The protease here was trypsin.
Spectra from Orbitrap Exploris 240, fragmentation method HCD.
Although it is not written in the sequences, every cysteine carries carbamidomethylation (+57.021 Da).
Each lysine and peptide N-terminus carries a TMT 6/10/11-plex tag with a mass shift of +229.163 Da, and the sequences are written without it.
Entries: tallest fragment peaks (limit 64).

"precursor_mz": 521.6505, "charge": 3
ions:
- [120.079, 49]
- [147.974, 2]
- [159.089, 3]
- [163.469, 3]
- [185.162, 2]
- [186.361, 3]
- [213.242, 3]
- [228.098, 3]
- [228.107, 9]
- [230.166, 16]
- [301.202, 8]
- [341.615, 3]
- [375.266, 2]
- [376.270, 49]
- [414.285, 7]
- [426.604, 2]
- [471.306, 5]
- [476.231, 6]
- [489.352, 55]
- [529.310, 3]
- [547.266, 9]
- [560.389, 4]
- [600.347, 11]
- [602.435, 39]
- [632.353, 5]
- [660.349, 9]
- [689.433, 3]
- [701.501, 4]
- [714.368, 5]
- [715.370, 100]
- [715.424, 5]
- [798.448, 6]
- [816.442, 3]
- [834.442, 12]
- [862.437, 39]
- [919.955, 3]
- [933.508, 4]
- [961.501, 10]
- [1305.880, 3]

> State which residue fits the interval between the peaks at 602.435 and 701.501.
Observed difference: 99.066. Matching residue: valine (V). Residue mass: 99.068.

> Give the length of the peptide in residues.
A total of 10 residues.

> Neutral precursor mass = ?
Result 1561.930 Da; calc: (m/z − 1.00728) × 3.

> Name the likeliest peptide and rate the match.
AIGEDFVLLK (confidence 99%)

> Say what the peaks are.
F immonium 120.079; whole tag 230.166; b1 301.202; y1 376.270; b2 414.285; b3 471.306; y2 489.352; b4 600.347; y3 602.435; y4 701.501; b5 715.370; a6 834.442; b6 862.437; a7 933.508; b7 961.501

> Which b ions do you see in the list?
b1, b2, b3, b4, b5, b6 and b7.

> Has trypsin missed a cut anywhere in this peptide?
There are none.

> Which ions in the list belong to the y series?
y1, y2, y3 and y4.

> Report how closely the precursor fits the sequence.
Computed m/z 521.6568, giving -12.0 ppm error.